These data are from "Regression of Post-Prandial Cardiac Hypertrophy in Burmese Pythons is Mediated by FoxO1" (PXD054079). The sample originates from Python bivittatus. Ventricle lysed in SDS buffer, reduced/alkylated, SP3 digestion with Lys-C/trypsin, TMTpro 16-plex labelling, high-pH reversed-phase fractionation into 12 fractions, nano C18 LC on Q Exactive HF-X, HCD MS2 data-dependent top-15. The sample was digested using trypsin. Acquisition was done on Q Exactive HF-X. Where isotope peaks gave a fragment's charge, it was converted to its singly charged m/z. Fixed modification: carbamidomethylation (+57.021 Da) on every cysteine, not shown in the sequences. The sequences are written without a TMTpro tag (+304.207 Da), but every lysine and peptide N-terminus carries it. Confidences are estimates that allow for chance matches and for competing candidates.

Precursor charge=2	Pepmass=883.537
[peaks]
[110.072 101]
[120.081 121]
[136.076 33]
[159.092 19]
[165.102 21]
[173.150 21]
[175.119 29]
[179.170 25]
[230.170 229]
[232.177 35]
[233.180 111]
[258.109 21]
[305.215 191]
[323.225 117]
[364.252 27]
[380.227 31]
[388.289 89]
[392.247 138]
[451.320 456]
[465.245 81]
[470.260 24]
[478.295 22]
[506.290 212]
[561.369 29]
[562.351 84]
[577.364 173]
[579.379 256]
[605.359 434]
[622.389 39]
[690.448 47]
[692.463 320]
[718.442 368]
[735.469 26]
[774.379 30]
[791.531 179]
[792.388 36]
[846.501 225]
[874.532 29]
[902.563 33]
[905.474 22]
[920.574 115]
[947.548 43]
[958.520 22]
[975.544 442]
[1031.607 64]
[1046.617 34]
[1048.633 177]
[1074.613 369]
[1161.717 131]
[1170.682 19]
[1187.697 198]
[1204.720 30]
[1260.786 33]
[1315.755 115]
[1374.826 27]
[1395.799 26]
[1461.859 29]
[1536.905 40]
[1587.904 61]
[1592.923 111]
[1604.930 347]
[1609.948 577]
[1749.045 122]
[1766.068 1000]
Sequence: SNVIQEVLQK
Estimated confidence: 99%
Calculated monoisotopic mass: 1765.0595 Da
Matched intensity: 71%
Bonds covered: 9 of 9
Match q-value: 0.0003
Taxon: Python bivittatus
Neutral mass: 1765.059 Da
Residues whose order the peaks leave open: none
Fragment assignments: {"internal-QE": 258.11, "intact tag": 305.22, "a1": 364.25, "b1": 392.25, "y1": 451.32, "internal-VIQE": 470.26, "a2": 478.30, "b2": 506.29, "y2-18": 561.37, "y2-17": 562.35, "a3": 577.36, "y2": 579.38, "b3": 605.36, "y8-17^2+": 622.39, "a4": 690.45, "y3": 692.46, "b4": 718.44, "y4": 791.53, "b5": 846.50, "p-18^2+": 874.53, "y5-18": 902.56, "y5": 920.57, "a6": 947.55, "b6-17": 958.52, "b6": 975.54, "y6-17": 1031.61, "a7": 1046.62, "y6": 1048.63, "b7": 1074.61, "y7": 1161.72, "b8": 1187.70, "y8": 1260.79, "b9": 1315.76, "y9": 1374.83, "p": 1766.07}